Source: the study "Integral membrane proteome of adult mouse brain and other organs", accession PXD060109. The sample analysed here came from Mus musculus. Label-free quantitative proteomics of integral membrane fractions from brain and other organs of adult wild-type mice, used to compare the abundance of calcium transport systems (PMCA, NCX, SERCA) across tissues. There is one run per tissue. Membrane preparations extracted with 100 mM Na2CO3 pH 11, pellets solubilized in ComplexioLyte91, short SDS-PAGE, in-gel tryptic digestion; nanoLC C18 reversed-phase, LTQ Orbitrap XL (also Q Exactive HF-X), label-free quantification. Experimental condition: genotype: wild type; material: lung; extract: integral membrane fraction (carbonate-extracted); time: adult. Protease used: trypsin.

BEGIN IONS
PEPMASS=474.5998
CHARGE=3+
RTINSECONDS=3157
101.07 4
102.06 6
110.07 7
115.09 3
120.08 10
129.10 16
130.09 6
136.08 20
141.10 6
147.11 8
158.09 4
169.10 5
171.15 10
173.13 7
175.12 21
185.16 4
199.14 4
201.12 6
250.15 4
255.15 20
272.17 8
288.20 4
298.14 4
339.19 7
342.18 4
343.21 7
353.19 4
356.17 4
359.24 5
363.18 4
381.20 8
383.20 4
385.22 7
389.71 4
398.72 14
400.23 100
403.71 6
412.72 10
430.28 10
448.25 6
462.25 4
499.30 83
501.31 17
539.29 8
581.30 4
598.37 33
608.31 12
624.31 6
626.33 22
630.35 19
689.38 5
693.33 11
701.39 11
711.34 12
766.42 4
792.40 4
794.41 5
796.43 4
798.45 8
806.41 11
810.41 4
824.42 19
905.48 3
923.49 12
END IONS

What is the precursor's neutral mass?
1420.778 Da, the result of (m/z minus 1.00728) times 3.

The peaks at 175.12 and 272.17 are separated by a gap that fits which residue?
The spacing of 97.05 matches proline (P), whose residue mass is 97.05.

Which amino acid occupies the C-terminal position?
Arginine (R)

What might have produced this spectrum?
DKHGSVSIVVGAPR (0.99)

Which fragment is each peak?
110.07	immonium H
141.10	internal-AP-CO
158.09	y1-NH3
169.10	internal-AP
171.15	internal-VV-CO
173.13	internal-SI-CO
175.12	y1
199.14	internal-VV
201.12	internal-SI
250.15	y5²⁺
255.15	y2-NH3
272.17	y2
343.21	y3
353.19	a3
356.17	b7²⁺
363.18	b3-H2O
383.20	y4-NH3
400.23	y4
403.71	b8-H2O²⁺
412.72	b8²⁺
462.25	b9²⁺
499.30	y5
598.37	y6
624.31	b6
693.33	b7-H2O
711.34	b7
796.43	a8
806.41	b8-H2O
824.42	b8
905.48	b9-H2O
923.49	b9

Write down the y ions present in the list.
y1, y2, y3, y4, y5 and y6.